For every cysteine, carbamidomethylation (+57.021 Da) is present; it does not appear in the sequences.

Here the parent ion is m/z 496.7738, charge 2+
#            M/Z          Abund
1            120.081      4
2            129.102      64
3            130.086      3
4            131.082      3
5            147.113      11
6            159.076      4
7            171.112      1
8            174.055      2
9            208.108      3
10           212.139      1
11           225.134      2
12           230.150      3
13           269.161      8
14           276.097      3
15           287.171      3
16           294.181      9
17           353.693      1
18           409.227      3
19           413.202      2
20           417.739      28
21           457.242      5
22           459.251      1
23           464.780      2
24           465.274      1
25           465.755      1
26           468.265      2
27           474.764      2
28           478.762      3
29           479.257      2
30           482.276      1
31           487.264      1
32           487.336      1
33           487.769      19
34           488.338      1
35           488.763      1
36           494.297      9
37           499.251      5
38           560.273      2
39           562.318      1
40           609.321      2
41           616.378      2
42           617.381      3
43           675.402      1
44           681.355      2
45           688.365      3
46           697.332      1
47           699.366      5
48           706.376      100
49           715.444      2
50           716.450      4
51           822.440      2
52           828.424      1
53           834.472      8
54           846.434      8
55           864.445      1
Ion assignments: 147.113 = y1; 294.181 = y2; 494.297 = y4; 609.321 = y5; 706.376 = y6; 353.693 = y6++; 834.472 = y7; 417.739 = y7++; 468.265 = y8++; 159.076 = b2; 287.171 = b3; 499.251 = b5; 699.366 = b7; 846.434 = b8; 129.102 = y1-H2O; 130.086 = y1-NH3; 688.365 = y6-H2O; 409.227 = y7-NH3++; 269.161 = b3-H2O; 681.355 = b7-H2O; 828.424 = b8-H2O; 131.082 = a2; 487.769 = p-H2O++; 212.139 = int TK-H2O; 230.150 = int TK; 413.202 = int PDSL; 560.273 = int PDSLF; 120.081 = imm. F
Peptide call: GTKPDSLFK [99%]
Modified residues: none; Chemical formula: C45H73N11O14; Theoretical neutral mass: 991.5338 Da; Explained intensity: 86%; Cleavages seen: 7 of 8; Neutral mass: 991.533 Da

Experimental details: Conditions of this sample: run type: standard. MS/MS fragmentation: HCD. Source: synthetic peptides.